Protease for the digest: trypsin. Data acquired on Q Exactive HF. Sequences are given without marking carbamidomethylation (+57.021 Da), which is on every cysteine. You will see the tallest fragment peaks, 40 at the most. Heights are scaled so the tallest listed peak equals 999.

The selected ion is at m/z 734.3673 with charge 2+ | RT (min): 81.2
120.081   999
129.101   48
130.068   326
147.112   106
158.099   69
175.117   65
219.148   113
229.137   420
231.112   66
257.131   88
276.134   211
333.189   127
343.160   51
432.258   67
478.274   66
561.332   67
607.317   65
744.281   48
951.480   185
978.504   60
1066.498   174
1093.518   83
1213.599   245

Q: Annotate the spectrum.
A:
| m/z | ion |
|---|---|
| 147.112 | y1 +K |
| 333.189 | y2 +W |
| 432.258 | y3 +V |
| 978.504 | y8 |
| 1093.518 | y9 +D |
| 276.134 | b3 +AGF |
| 129.101 | y1-H2O |
| 343.160 | DNI internal |
| 120.081 | immonium F |

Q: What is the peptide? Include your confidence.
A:
  AGFVDGFDNIVWK: 0.99